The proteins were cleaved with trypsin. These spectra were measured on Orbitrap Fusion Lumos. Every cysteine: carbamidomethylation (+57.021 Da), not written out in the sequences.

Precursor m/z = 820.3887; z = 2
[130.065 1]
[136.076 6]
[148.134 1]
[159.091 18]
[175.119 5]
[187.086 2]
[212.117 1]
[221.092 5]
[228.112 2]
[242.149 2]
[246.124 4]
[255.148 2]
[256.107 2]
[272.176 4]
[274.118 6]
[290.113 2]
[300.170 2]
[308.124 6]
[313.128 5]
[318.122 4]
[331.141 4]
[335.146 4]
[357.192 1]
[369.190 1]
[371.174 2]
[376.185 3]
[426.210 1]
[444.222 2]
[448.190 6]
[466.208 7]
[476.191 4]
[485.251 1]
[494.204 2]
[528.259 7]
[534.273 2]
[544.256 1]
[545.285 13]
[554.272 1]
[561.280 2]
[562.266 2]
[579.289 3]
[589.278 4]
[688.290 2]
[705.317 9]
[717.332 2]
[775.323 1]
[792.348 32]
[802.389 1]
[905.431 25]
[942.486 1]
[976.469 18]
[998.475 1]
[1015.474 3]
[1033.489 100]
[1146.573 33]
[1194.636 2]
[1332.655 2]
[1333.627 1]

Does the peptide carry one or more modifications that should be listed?
No, nothing to report.

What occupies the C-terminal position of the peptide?
Arginine, written R.

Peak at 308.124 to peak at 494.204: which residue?
It works out to 186.080, which fits tryptophan (W) (residue mass 186.079).

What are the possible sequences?
YGSWLGAISCPICR
Estimated confidence: 99%

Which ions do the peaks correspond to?
175.119: y1 | 335.146: y2 | 545.285: y4 | 705.317: y5 | 792.348: y6 | 905.431: y7 | 976.469: y8 | 1033.489: y9 | 1146.573: y10 | 1332.655: y11 | 221.092: b2 | 308.124: b3 | 494.204: b4 | 318.122: y2-NH3 | 528.259: y4-NH3 | 688.290: y5-NH3 | 775.323: y6-NH3 | 1015.474: y9-H2O | 290.113: b3-H2O | 476.191: b4-H2O | 589.278: b5-H2O | 717.332: b7-H2O | 466.208: a4 | 242.149: int(LGA) | 246.124: int(SW-CO) | 256.107: int(SW-H2O) | 272.176: int(WL-CO) | 274.118: int(SW) | 300.170: int(WL) | 313.128: int(GSW-H2O) | 331.141: int(GSW) | 357.192: int(WLG) | 371.174: int(CPI) | 444.222: int(GSWL) | 136.076: immonium Y | 159.091: immonium W

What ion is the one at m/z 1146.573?
That peak, m/z 1146.573, is y10: the last 10 residues (LGAISCPICR), charge 1+.

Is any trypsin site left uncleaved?
It has none.

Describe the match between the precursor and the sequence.
theoretical_mz=820.3896; error=-1.1 ppm.